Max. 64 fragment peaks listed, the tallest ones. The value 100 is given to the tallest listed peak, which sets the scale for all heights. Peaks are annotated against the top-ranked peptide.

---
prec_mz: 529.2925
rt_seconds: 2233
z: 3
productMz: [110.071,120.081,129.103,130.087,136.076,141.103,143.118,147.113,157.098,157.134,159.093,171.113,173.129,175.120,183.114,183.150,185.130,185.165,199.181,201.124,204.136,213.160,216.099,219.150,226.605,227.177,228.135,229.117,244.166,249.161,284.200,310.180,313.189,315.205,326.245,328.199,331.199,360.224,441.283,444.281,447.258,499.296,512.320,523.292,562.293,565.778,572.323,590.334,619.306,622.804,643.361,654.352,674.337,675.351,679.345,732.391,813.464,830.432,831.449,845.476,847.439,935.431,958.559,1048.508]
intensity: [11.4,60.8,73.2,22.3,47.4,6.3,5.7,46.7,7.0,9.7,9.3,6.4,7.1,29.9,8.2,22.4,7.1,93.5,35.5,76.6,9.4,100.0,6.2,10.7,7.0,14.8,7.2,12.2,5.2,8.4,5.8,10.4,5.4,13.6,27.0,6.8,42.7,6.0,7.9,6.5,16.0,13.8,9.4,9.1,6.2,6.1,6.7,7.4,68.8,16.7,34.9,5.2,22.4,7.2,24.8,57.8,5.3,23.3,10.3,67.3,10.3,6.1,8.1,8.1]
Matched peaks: 147.113 -> y1 +K, 331.199 -> y3 +PS, 444.281 -> y4 +I, 674.337 -> y6 +DD, 830.432 -> y8 +GV, 328.199 -> b3 +KQA, 441.283 -> b4 +I, 572.323 -> b5 +M, 643.361 -> b6 +A, 813.464 -> b8 +IG, 129.103 -> y1-H2O, 130.087 -> y1-NH3, 313.189 -> y3-H2O, 157.098 -> y3-H2O++, 120.081 -> b2-H2O++, 523.292 -> p-H2O+++
Possible peptides:
1. KQAIMAIGVDDIPSK - 99%
Modified residues: none
Calculated mass: 1584.8545 Da
Observed mass: 1584.856 Da
Order not shown by the fragments: K1-A3, P13-S14

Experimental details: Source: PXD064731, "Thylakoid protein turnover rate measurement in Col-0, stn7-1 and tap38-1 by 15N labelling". Species of origin: Arabidopsis thaliana. Recorded for this sample: strain: Col-0; genotype: wild type; treatment: 15N metabolic labelling. The protease here was trypsin. The instrument was Orbitrap Exploris 240, and the fragmentation method was HCD.